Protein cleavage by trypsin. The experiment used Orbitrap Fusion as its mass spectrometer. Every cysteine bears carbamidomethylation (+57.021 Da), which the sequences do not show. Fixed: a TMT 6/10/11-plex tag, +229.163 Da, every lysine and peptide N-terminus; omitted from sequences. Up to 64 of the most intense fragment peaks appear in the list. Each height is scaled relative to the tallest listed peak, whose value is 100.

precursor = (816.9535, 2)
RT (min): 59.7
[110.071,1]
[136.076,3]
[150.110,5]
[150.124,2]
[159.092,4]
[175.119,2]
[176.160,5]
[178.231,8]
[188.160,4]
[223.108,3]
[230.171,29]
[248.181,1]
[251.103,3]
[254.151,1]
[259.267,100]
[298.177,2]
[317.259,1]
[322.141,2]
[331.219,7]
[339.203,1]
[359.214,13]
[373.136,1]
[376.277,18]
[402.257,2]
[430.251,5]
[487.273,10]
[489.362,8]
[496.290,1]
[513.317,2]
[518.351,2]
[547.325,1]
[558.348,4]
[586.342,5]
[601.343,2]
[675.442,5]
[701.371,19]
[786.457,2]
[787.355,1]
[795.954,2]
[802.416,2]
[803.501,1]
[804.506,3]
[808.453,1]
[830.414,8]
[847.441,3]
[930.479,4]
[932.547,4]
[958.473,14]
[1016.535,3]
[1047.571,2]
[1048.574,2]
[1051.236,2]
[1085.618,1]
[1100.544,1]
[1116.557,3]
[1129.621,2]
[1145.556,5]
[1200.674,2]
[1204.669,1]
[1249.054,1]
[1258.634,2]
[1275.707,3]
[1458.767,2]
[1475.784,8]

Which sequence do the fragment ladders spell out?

Since the precursor at m/z 816.9535 has charge 2+, its neutral mass is 1631.892 Da.

In the y series, reading runs from the C-terminus and begins at water plus a proton (19.018):
y1 376.277: +357.259 = K(+229.16)
y2 489.362: +113.085 = L/I
y3 675.442: +186.080 = W
y4 803.501: +128.059 = Q
y5 932.547: +129.046 = E
y6 1047.571: +115.024 = D
From the final y ion to the whole peptide (MH+): 585.33 = residues left unassigned

Series: b; read from: N-terminus; start: a proton (1.007):
b1 359.214: +358.207 = E with the terminal +229.16
b2 430.251: +71.037 = A
b3 487.273: +57.022 = G
b4 586.342: +99.069 = V
b5 701.371: +115.029 = D
b6 830.414: +129.043 = E
b7 958.473: +128.059 = Q
Subtracting water and the last b ion from MH+: 656.42 = residues left unassigned

So the match is EAGVDEQWLK, and its mass works out to 1631.892 Da. The mass differences alone cannot distinguish L from I.

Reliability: 0.99
Ions assigned:
- 159.09: imm W
- 230.17: tag ion
- 331.22: a1
- 359.21: b1
- 373.14: int(DEQ)
- 376.28: y1
- 402.26: a2
- 430.25: b2
- 487.27: b3
- 489.36: y2
- 558.35: a4
- 586.34: b4
- 675.44: y3
- 701.37: b5
- 802.42: a6
- 803.50: y4
- 830.41: b6
- 930.48: a7
- 932.55: y5
- 958.47: b7
- 1047.57: y6
- 1048.57: y6 M+1
- 1129.62: y7-NH3